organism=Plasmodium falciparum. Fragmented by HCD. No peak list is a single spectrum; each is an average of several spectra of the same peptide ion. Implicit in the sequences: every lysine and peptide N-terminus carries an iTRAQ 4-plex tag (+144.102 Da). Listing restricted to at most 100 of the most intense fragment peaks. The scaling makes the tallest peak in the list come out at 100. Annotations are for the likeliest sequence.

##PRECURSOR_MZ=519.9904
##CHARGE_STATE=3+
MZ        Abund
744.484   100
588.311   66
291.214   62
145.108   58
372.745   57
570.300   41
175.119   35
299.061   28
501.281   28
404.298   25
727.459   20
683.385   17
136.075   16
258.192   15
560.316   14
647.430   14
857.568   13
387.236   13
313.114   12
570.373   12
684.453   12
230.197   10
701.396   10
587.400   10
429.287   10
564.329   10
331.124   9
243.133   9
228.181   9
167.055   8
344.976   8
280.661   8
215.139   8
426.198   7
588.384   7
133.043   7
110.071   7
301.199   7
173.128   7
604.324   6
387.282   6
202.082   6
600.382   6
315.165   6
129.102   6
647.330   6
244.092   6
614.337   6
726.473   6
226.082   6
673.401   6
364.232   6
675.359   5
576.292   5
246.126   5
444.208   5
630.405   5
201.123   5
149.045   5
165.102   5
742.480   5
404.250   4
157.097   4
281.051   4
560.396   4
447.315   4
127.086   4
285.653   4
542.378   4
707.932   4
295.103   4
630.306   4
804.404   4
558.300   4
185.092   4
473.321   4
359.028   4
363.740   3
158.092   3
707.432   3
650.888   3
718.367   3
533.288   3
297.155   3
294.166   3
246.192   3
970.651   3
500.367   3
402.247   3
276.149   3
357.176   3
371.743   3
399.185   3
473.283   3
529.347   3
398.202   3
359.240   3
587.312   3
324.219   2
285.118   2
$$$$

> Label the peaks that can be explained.
175.12 -> y1 +R, 447.32 -> y2 +K, 560.40 -> y3 +L, 647.43 -> y4 +S, 324.22 -> y4^2, 744.48 -> y5 +P, 372.75 -> y5^2, 857.57 -> y6 +L, 429.29 -> y6^2, 970.65 -> y7 +L, 529.35 -> y8^2 +S, 650.89 -> y10^2 +EN, 258.19 -> b1 +I, 387.24 -> b2 +E, 501.28 -> b3 +N, 588.31 -> b4 +S, 701.40 -> b5 +L, 158.09 -> y1-NH3, 630.41 -> y4-NH3, 726.47 -> y5-H2O, 727.46 -> y5-NH3, 363.74 -> y5-H2O^2, 364.23 -> y5-NH3^2, 570.30 -> b4-H2O, 683.39 -> b5-H2O, 230.20 -> a1, 359.24 -> a2, 473.28 -> a3, 560.32 -> a4, 673.40 -> a5, 157.10 -> internal PS-CO, 173.13 -> internal SL-CO, 185.09 -> internal PS, 201.12 -> internal SL, 202.08 -> internal NS, 226.08 -> internal EN-H2O, 244.09 -> internal EN, 297.16 -> internal NSL-H2O, 313.11 -> internal ENS-H2O, 315.17 -> internal NSL, 331.12 -> internal ENS, 444.21 -> internal ENSL, 473.32 -> internal SLK, 570.37 -> internal PSLK, 145.11 -> intact tag

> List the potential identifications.
IENSLLPSLKR
Confidence in the match: firm

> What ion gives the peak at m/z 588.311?
The peak at m/z 588.311 comes from b4, that is, the first 4 residues (IENS), charge 1+.